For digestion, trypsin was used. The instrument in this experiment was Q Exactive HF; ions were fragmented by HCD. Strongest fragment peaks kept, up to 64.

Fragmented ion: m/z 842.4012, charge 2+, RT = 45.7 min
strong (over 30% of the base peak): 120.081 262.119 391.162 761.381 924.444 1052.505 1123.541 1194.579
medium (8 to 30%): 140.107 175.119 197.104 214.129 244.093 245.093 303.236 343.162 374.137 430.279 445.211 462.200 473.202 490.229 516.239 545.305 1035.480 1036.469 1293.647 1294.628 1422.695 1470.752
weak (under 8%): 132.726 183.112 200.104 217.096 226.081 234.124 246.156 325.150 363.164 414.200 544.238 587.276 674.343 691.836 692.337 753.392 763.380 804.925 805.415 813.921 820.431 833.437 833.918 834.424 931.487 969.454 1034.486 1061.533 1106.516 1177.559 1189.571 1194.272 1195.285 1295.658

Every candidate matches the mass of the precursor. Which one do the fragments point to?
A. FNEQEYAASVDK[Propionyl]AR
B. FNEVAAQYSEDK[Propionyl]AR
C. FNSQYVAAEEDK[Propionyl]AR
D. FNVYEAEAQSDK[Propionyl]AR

It's B: FNEVAAQYSEDK[Propionyl]AR. b and y ions matched in the spectrum: 8 for A, 15 for B, 7 for C and 6 for D.

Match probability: 90%
Peak annotations: immonium F (120.081), y1 (175.119), int. AQ (200.104), int. NE-H2O (226.081), a2 (234.124), int. NE (244.093), b2-NH3 (245.093), y2 (246.156), b2 (262.119), int. NEV-H2O (325.150), int. NEV (343.162), a3 (363.164), b3-NH3 (374.137), b3 (391.162), int. NEVA (414.200), y3 (430.279), b4-NH3 (473.202), b4 (490.229), b5-NH3 (544.238), y4 (545.305), y5 (674.343), y6 (761.381), y7 (924.444), y8-H2O (1034.486), y8-NH3 (1035.480), y8 (1052.505), y9-NH3 (1106.516), y9 (1123.541), y10-NH3 (1177.559), y10 (1194.579), y11 (1293.647), y12 (1422.695)